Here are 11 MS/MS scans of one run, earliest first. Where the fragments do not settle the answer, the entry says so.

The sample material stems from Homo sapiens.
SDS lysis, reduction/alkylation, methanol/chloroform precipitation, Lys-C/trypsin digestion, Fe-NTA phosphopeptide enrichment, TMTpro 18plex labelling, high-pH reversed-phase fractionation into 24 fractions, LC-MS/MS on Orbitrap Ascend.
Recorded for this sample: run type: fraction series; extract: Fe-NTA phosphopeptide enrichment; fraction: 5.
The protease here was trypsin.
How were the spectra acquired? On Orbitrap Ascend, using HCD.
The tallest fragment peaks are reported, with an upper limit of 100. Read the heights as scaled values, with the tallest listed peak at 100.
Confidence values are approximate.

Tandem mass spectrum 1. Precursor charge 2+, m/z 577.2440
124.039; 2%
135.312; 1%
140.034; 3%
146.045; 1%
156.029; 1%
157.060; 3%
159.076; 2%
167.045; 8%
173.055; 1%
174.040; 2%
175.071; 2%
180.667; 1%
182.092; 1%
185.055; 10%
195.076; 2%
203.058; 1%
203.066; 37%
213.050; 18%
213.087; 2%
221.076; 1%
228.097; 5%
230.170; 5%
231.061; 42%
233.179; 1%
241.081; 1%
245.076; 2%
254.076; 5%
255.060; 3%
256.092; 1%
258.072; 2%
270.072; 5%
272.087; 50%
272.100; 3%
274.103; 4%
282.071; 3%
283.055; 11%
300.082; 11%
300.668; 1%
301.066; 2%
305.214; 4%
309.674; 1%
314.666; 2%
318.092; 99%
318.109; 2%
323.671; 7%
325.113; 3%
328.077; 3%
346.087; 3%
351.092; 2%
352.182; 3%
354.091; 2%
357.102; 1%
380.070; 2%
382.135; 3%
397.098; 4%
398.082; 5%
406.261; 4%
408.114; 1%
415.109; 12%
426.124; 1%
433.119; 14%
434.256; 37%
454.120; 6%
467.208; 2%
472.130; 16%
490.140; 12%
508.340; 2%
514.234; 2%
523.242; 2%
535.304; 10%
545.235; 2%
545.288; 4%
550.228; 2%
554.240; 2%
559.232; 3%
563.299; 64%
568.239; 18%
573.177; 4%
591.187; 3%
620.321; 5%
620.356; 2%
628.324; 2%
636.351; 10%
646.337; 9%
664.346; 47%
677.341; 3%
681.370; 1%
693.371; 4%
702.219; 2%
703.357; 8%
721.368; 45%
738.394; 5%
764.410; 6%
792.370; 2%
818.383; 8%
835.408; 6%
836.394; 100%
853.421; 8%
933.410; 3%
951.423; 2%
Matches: {"[TMTpro]-EETGDDS[Dehydrated]D": "highly likely, 85%"}
Monoisotopic mass: 1152.4743 Da
Cleavages seen: 6 of 7
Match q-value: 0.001
Assignments:
| m/z | ion |
|---|---|
| 203.066 | y2 |
| 318.092 | y3 |
| 433.119 | y4 |
| 490.140 | y5 |
| 591.187 | y6 |
| 434.256 | b1 |
| 563.299 | b2 |
| 664.346 | b3 |
| 721.368 | b4 |
| 836.394 | b5 |
| 951.423 | b6 |
| 185.055 | y2-H2O |
| 300.082 | y3-H2O |
| 415.109 | y4-H2O |
| 472.130 | y5-H2O |
| 573.177 | y6-H2O |
| 702.219 | y7-H2O |
| 545.288 | b2-H2O |
| 646.337 | b3-H2O |
| 703.357 | b4-H2O |
| 818.383 | b5-H2O |
| 933.410 | b6-H2O |
| 406.261 | a1 |
| 535.304 | a2 |
| 636.351 | a3 |
| 693.371 | a4 |
| 568.239 | p-H2O²⁺ |
| 159.076 | int TG |
| 173.055 | int GD |
| 231.061 | int DD |
| 256.092 | int TGD-H2O |
| 274.103 | int TGD |
| 357.102 | int GDDS[Dehydrated] |
| 305.214 | tag ion |

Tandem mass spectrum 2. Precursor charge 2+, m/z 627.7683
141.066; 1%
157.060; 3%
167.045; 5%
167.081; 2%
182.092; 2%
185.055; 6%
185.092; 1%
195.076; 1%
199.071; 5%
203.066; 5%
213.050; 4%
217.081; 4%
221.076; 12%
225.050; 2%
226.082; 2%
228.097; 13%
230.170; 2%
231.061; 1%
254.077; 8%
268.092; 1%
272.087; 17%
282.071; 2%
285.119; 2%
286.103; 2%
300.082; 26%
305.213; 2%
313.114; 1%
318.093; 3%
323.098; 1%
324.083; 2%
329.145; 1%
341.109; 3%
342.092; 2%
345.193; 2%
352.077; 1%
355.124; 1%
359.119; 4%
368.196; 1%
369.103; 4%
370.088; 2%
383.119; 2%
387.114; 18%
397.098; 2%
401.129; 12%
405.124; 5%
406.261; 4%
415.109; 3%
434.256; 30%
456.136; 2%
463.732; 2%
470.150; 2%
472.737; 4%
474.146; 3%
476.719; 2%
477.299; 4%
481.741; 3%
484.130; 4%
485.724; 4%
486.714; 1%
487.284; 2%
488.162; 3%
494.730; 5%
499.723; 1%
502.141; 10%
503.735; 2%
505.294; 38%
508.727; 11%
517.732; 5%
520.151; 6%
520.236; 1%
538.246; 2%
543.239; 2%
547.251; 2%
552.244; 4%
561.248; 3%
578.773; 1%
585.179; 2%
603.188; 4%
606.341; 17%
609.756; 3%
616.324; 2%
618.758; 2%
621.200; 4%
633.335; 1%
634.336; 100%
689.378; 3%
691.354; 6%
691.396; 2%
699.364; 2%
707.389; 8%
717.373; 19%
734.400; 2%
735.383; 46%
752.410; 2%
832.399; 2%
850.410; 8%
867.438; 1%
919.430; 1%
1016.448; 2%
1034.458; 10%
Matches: {"[TMTpro]-EAETDS[Dehydrated]DSD": "about even, 60%", "[TMTpro]-EAETDSD[Dehydrated]SD": "less likely, 15%", "[TMTpro]-EAETDSDS[Dehydrated]D": "less likely, 10%"}
Same sequence; the site is what is uncertain.
Assignments (best match):
| m/z | ion |
|---|---|
| 221.076 | y2 |
| 405.124 | y4 |
| 520.151 | y5 |
| 621.200 | y6 |
| 434.256 | b1 |
| 505.294 | b2 |
| 634.336 | b3 |
| 735.383 | b4 |
| 850.410 | b5 |
| 919.430 | b6 |
| 1034.458 | b7 |
| 203.066 | y2-H2O |
| 318.093 | y3-H2O |
| 387.114 | y4-H2O |
| 502.141 | y5-H2O |
| 603.188 | y6-H2O |
| 487.284 | b2-H2O |
| 616.324 | b3-H2O |
| 717.373 | b4-H2O |
| 832.399 | b5-H2O |
| 1016.448 | b7-H2O |
| 406.261 | a1 |
| 477.299 | a2 |
| 606.341 | a3 |
| 707.389 | a4 |
| 618.758 | p-H2O²⁺ |
| 157.060 | int DS[Dehydrated]-CO |
| 167.045 | int DS[Dehydrated]-H2O |
| 185.055 | int DS[Dehydrated] |
| 199.071 | int TD-H2O |
| 217.081 | int TD |
| 254.077 | int S[Dehydrated]DS-H2O |
| 268.092 | int TDS[Dehydrated]-H2O |
| 272.087 | int S[Dehydrated]DS |
| 282.071 | int DS[Dehydrated]D-H2O |
| 286.103 | int TDS[Dehydrated] |
| 300.082 | int DS[Dehydrated]D |
| 401.129 | int TDS[Dehydrated]D |
| 305.213 | tag ion |

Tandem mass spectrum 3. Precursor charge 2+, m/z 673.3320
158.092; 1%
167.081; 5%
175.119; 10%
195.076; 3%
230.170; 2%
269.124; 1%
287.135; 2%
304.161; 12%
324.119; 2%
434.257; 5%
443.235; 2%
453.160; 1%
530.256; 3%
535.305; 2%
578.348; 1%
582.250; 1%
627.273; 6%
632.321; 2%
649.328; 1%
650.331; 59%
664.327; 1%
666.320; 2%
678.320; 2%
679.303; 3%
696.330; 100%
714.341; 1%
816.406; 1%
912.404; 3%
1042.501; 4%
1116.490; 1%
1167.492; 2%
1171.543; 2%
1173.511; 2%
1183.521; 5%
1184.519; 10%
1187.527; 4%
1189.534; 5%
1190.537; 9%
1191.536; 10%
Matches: {"[TMTpro]-ETDPS[Dehydrated]PEER": "highly likely, 90%"}
Monoisotopic mass: 1344.6482 Da
Cleavages seen: 6 of 8
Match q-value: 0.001
Assignments:
| m/z | ion |
|---|---|
| 175.119 | y1 |
| 304.161 | y2 |
| 530.256 | y4 |
| 696.330 | y6 |
| 912.404 | y8 |
| 434.257 | b1 |
| 535.305 | b2 |
| 650.331 | b3 |
| 816.406 | b5 |
| 1042.501 | b7 |
| 1171.543 | b8 |
| 158.092 | y1-NH3 |
| 287.135 | y2-NH3 |
| 582.250 | y5-NH3 |
| 678.320 | y6-H2O |
| 679.303 | y6-NH3 |
| 632.321 | b3-H2O |
| 664.327 | p-H2O²⁺ |
| 167.081 | int PS[Dehydrated] |

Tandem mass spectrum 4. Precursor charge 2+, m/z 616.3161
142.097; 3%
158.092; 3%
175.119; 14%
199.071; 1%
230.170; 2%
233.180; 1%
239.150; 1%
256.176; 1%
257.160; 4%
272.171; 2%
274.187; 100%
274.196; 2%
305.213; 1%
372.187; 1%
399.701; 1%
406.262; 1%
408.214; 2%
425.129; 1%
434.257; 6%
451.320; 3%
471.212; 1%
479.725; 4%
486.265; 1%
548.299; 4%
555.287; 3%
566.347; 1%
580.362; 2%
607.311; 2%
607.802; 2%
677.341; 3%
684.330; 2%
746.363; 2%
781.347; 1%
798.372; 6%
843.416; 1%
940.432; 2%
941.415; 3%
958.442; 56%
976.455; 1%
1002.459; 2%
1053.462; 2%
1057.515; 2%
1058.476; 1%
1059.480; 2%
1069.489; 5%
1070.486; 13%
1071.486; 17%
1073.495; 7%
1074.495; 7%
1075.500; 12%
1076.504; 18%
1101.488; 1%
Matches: {"[TMTpro]-ENES[Dehydrated]PDVR": "highly likely, 90%"}
Monoisotopic mass: 1230.6165 Da
Cleavages seen: 7 of 7
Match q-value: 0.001
Assignments:
| m/z | ion |
|---|---|
| 175.119 | y1 |
| 274.187 | y2 |
| 486.265 | y4 |
| 555.287 | y5 |
| 684.330 | y6 |
| 798.372 | y7 |
| 434.257 | b1 |
| 548.299 | b2 |
| 677.341 | b3 |
| 746.363 | b4 |
| 843.416 | b5 |
| 958.442 | b6 |
| 1057.515 | b7 |
| 158.092 | y1-NH3 |
| 256.176 | y2-H2O |
| 257.160 | y2-NH3 |
| 372.187 | y3-NH3 |
| 781.347 | y7-NH3 |
| 940.432 | b6-H2O |
| 941.415 | b6-NH3 |
| 406.262 | a1 |
| 607.311 | p-H2O²⁺ |
| 607.802 | p-NH3²⁺ |
| 199.071 | int ES[Dehydrated] |
| 305.213 | tag ion |

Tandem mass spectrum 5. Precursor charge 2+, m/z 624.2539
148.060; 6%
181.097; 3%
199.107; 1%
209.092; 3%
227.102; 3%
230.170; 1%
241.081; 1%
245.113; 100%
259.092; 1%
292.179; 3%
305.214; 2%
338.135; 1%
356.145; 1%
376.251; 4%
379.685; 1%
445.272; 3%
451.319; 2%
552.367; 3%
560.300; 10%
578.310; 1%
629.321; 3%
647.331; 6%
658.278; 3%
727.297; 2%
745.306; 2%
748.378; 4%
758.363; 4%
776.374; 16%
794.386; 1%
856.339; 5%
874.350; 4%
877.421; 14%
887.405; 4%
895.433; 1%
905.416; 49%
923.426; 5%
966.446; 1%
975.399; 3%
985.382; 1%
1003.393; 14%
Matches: {"[TMTpro]-AS[Phospho]DSEEPE": "highly likely, 95%"}
Monoisotopic mass: 1246.4927 Da
Cleavages seen: 6 of 7
Assignments:
| m/z | ion |
|---|---|
| 148.060 | y1 |
| 245.113 | y2 |
| 376.251 | b1 |
| 658.278 | b3 |
| 745.306 | b4 |
| 874.350 | b5 |
| 1003.393 | b6 |
| 227.102 | y2-H2O |
| 356.145 | y3-H2O |
| 445.272 | b2-H3PO4 |
| 560.300 | b3-H3PO4 |
| 647.331 | b4-H3PO4 |
| 727.297 | b4-H2O |
| 776.374 | b5-H3PO4 |
| 856.339 | b5-H2O |
| 905.416 | b6-H3PO4 |
| 985.382 | b6-H2O |
| 975.399 | a6 |
| 241.081 | int EE-H2O |
| 259.092 | int EE |
| 305.214 | tag ion |

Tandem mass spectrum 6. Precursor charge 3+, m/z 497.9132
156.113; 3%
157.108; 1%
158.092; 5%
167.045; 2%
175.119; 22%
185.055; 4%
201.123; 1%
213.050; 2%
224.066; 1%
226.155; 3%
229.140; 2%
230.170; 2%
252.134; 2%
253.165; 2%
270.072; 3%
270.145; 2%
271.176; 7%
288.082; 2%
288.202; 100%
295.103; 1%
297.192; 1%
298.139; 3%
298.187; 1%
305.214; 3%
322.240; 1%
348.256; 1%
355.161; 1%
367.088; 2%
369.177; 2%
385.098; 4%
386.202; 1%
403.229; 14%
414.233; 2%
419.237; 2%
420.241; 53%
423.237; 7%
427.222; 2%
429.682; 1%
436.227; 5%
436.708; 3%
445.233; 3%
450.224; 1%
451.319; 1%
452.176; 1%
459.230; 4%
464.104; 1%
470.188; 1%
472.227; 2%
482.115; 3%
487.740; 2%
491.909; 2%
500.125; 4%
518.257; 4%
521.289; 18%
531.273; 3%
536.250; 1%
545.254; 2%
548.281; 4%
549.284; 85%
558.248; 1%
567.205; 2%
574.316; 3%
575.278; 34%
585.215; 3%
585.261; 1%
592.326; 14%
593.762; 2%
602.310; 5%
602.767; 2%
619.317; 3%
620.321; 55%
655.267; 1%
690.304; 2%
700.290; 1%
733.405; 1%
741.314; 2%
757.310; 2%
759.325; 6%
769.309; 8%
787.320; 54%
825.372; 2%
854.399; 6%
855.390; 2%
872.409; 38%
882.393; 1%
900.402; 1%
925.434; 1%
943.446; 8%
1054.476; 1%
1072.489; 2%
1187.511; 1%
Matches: {"[TMTpro]-DEALS[Dehydrated]DGDDLR": "highly likely, 85%"}
Monoisotopic mass: 1490.7174 Da
Cleavages seen: 10 of 10
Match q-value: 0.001
Assignments:
| m/z | ion |
|---|---|
| 175.119 | y1 |
| 288.202 | y2 |
| 403.229 | y3 |
| 518.257 | y4 |
| 575.278 | y5 |
| 690.304 | y6 |
| 759.325 | y7 |
| 872.409 | y8 |
| 436.708 | y8²⁺ |
| 943.446 | y9 |
| 472.227 | y9²⁺ |
| 1072.489 | y10 |
| 420.241 | b1 |
| 549.284 | b2 |
| 620.321 | b3 |
| 733.405 | b4 |
| 157.108 | y1-H2O |
| 158.092 | y1-NH3 |
| 271.176 | y2-NH3 |
| 386.202 | y3-NH3 |
| 558.248 | y5-NH3 |
| 741.314 | y7-H2O |
| 854.399 | y8-H2O |
| 855.390 | y8-NH3 |
| 925.434 | y9-H2O |
| 1054.476 | y10-H2O |
| 531.273 | b2-H2O |
| 602.310 | b3-H2O |
| 521.289 | a2 |
| 592.326 | a3 |
| 491.909 | p-H2O³⁺ |
| 167.045 | int S[Dehydrated]D-H2O |
| 185.055 | int S[Dehydrated]D |
| 288.082 | int DGD |
| 298.139 | int LS[Dehydrated]D |
| 355.161 | int LS[Dehydrated]DG |
| 369.177 | int ALS[Dehydrated]D |
| 305.214 | tag ion |

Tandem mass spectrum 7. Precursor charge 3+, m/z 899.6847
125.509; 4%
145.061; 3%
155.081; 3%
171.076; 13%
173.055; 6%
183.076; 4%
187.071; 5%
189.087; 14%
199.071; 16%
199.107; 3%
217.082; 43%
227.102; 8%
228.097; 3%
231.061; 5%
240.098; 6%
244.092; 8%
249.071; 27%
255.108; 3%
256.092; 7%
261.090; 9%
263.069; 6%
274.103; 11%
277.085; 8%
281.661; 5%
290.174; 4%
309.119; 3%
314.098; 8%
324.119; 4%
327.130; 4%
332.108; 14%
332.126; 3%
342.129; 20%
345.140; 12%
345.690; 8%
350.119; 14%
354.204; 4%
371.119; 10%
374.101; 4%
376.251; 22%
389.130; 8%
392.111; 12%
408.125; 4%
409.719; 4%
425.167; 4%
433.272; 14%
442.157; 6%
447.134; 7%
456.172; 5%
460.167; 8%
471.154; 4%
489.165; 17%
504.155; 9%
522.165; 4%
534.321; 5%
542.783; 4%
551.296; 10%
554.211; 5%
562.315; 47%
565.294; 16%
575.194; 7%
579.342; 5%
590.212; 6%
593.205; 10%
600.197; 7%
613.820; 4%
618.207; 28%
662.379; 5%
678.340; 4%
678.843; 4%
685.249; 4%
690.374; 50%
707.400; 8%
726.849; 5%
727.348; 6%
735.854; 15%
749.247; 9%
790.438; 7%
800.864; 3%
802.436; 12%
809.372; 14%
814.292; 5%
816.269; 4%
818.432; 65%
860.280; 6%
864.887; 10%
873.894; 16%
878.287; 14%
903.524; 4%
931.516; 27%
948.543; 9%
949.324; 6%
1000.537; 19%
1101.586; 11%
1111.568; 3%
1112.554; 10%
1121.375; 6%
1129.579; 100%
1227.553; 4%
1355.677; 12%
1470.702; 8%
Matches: {"[TMTpro]-AGEQQLS[Phospho]EPEDM[Oxidation]EMEAGDTDD": "almost certain, 98%"}
Monoisotopic mass: 2696.0315 Da
Cleavages seen: 11 of 20
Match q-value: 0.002
Assignments:
| m/z | ion |
|---|---|
| 249.071 | y2 |
| 350.119 | y3 |
| 522.165 | y5 |
| 593.205 | y6 |
| 376.251 | b1 |
| 433.272 | b2 |
| 562.315 | b3 |
| 690.374 | b4 |
| 818.432 | b5 |
| 931.516 | b6 |
| 1227.553 | b8 |
| 231.061 | y2-H2O |
| 332.108 | y3-H2O |
| 447.134 | y4-H2O |
| 504.155 | y5-H2O |
| 575.194 | y6-H2O |
| 1000.537 | b7-H3PO4 |
| 1129.579 | b8-H3PO4 |
| 1355.677 | b10-H3PO4 |
| 1470.702 | b11-H3PO4 |
| 534.321 | a3 |
| 662.379 | a4 |
| 790.438 | a5 |
| 903.524 | a6 |
| 145.061 | int GD-CO |
| 173.055 | int GD |
| 187.071 | int GE |
| 189.087 | int DT-CO |
| 199.071 | int DT-H2O |
| 199.107 | int EP-CO |
| 217.082 | int DT |
| 227.102 | int EP |
| 244.092 | int AGD |
| 256.092 | int GDT-H2O |
| 261.090 | int EM |
| 263.069 | int DM[Oxidation] |
| 274.103 | int GDT |
| 277.085 | int M[Oxidation]E |
| 324.119 | int PED-H2O |
| 332.126 | int MEA |
| 342.129 | int PED |
| 345.140 | int AGDT |
| 374.101 | int EDM[Oxidation]-H2O |
| 389.130 | int GDTD |
| 392.111 | int EDM[Oxidation] |
| 408.125 | int M[Oxidation]EM |
| 489.165 | int PEDM[Oxidation] |
| 618.207 | int PEDM[Oxidation]E |
| 749.247 | int PEDM[Oxidation]EM |

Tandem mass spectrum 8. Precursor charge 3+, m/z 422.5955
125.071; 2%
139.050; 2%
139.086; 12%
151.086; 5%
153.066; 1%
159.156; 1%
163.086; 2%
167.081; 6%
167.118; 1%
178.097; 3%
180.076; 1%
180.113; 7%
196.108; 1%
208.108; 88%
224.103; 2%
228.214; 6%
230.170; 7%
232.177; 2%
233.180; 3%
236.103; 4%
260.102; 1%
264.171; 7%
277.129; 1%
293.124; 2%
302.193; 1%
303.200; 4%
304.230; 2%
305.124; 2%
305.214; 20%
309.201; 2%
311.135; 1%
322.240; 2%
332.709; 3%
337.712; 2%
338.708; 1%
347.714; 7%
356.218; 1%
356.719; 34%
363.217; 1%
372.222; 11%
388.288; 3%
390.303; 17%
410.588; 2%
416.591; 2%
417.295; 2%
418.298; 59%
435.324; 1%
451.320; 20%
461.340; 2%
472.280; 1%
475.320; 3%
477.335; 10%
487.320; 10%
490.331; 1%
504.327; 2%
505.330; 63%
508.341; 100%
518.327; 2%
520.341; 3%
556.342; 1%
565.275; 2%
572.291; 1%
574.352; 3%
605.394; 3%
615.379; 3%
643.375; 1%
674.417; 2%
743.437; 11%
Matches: {"[TMTpro]-LSS[Dehydrated]SPGK[TMTpro]": "about even, 55%", "[TMTpro]-LSSS[Dehydrated]PGK[TMTpro]": "less likely, 30%"}
Same sequence; the site is what is uncertain.
Assignments (best match):
| m/z | ion |
|---|---|
| 451.320 | y1 |
| 508.341 | y2 |
| 605.394 | y3 |
| 303.200 | y3²⁺ |
| 418.298 | b1 |
| 505.330 | b2 |
| 574.352 | b3 |
| 490.331 | y2-H2O |
| 674.417 | y4-H2O |
| 337.712 | y4-H2O²⁺ |
| 743.437 | y5-H2O |
| 372.222 | y5-H2O²⁺ |
| 487.320 | b2-H2O |
| 556.342 | b3-H2O |
| 643.375 | b4-H2O |
| 390.303 | a1 |
| 477.335 | a2 |
| 416.591 | p-H2O³⁺ |
| 311.135 | int S[Dehydrated]SPG |
| 305.214 | tag ion |

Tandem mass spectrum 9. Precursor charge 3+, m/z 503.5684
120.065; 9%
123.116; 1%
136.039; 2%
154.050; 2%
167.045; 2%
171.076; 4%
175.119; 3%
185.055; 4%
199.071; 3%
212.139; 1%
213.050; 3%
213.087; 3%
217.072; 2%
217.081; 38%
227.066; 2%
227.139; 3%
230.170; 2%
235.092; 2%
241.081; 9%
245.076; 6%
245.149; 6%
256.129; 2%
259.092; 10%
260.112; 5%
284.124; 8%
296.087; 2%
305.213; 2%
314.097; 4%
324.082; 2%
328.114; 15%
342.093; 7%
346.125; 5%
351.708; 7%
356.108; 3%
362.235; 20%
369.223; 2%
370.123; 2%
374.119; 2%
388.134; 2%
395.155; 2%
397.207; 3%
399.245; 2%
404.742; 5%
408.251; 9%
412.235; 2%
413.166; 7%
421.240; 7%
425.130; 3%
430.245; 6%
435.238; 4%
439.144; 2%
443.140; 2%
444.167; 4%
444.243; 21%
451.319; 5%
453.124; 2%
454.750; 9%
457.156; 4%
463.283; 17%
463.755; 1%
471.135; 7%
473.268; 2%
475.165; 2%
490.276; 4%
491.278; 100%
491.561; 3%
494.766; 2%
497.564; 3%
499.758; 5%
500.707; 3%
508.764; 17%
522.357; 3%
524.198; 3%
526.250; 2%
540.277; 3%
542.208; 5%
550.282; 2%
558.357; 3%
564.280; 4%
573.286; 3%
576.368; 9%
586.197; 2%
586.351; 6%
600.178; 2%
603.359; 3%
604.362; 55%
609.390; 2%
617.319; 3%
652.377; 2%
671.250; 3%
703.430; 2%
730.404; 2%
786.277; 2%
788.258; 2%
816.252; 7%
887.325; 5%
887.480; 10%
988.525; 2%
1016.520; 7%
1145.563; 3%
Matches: {"[TMTpro]-GELVS[Dehydrated]DEEEDT": "highly likely, 85%"}
Monoisotopic mass: 1507.6851 Da
Cleavages seen: 9 of 10
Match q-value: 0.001
Assignments:
| m/z | ion |
|---|---|
| 120.065 | y1 |
| 235.092 | y2 |
| 362.235 | b1 |
| 491.278 | b2 |
| 604.362 | b3 |
| 703.430 | b4 |
| 887.480 | b6 |
| 1016.520 | b7 |
| 1145.563 | b8 |
| 217.081 | y2-H2O |
| 346.125 | y3-H2O |
| 475.165 | y4-H2O |
| 788.258 | y7-H2O |
| 887.325 | y8-H2O |
| 473.268 | b2-H2O |
| 586.351 | b3-H2O |
| 463.283 | a2 |
| 576.368 | a3 |
| 988.525 | a7 |
| 497.564 | p-H2O³⁺ |
| 167.045 | int S[Dehydrated]D-H2O |
| 185.055 | int S[Dehydrated]D |
| 227.066 | int DE-H2O |
| 241.081 | int EE-H2O |
| 245.076 | int DE |
| 259.092 | int EE |
| 284.124 | int VS[Dehydrated]D |
| 296.087 | int S[Dehydrated]DE-H2O |
| 314.097 | int S[Dehydrated]DE |
| 356.108 | int DEE-H2O |
| 370.123 | int EEE-H2O |
| 374.119 | int DEE |
| 388.134 | int EEE |
| 397.207 | int LVS[Dehydrated]D |
| 413.166 | int VS[Dehydrated]DE |
| 443.140 | int S[Dehydrated]DEE |
| 305.213 | tag ion |

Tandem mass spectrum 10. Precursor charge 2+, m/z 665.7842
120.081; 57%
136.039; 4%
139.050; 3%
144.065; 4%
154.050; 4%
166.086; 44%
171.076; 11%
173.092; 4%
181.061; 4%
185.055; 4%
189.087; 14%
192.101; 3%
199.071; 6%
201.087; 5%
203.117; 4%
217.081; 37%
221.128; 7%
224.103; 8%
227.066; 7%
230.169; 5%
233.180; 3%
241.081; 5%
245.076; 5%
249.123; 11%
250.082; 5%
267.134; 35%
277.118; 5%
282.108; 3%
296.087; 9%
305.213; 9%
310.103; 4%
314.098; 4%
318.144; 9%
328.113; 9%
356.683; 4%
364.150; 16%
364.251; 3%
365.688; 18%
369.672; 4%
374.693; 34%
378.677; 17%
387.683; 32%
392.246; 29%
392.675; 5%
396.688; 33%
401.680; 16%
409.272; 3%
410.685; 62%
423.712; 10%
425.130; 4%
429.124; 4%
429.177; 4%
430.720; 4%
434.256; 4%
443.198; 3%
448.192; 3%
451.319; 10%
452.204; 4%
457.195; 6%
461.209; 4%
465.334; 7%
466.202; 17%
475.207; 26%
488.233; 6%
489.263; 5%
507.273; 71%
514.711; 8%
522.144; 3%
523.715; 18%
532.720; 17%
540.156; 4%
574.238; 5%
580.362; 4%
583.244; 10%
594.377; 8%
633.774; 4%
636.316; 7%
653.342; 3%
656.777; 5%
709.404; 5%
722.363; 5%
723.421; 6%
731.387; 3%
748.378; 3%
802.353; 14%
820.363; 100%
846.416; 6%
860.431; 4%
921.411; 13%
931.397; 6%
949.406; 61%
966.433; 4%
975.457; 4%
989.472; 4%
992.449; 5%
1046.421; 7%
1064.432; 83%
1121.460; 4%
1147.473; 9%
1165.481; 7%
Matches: {"[TMTpro]-SDES[Dehydrated]DEDTF": "highly likely, 85%"}
Monoisotopic mass: 1329.5533 Da
Cleavages seen: 7 of 8
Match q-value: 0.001
Assignments:
| m/z | ion |
|---|---|
| 166.086 | y1 |
| 267.134 | y2 |
| 392.246 | b1 |
| 507.273 | b2 |
| 636.316 | b3 |
| 820.363 | b5 |
| 949.406 | b6 |
| 1064.432 | b7 |
| 1165.481 | b8 |
| 249.123 | y2-H2O |
| 364.150 | y3-H2O |
| 489.263 | b2-H2O |
| 802.353 | b5-H2O |
| 931.397 | b6-H2O |
| 1046.421 | b7-H2O |
| 1147.473 | b8-H2O |
| 364.251 | a1 |
| 921.411 | a6 |
| 656.777 | p-H2O²⁺ |
| 171.076 | int ES[Dehydrated]-CO |
| 181.061 | int ES[Dehydrated]-H2O |
| 185.055 | int S[Dehydrated]D |
| 189.087 | int DT-CO |
| 199.071 | int ES[Dehydrated] |
| 217.081 | int DT |
| 227.066 | int DE-H2O |
| 245.076 | int DE |
| 296.087 | int DES[Dehydrated]-H2O |
| 314.098 | int DES[Dehydrated] |
| 429.124 | int DES[Dehydrated]D |
| 120.081 | imm. F |
| 305.213 | tag ion |

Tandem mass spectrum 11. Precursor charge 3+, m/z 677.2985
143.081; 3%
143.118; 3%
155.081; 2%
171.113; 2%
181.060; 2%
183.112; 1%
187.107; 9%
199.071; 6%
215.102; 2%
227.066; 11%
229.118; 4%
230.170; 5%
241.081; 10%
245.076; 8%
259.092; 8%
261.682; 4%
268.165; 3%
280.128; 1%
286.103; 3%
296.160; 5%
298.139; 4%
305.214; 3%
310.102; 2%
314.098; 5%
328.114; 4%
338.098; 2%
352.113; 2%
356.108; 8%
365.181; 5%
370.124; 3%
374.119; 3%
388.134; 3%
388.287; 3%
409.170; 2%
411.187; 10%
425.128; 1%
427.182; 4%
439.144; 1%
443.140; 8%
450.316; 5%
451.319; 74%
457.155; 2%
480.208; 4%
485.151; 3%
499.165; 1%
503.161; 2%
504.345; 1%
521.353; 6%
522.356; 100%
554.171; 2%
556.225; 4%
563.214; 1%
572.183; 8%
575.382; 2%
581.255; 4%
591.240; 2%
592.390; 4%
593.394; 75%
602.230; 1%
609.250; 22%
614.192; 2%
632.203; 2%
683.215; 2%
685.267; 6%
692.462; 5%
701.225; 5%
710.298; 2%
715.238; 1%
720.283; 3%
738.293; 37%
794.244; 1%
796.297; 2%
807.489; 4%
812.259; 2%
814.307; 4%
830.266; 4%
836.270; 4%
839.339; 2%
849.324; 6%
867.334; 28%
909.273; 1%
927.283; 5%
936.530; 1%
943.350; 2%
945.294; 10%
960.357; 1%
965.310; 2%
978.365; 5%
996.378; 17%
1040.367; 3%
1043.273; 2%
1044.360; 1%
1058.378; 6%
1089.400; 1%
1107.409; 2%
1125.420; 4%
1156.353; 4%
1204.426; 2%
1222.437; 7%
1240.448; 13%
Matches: unassigned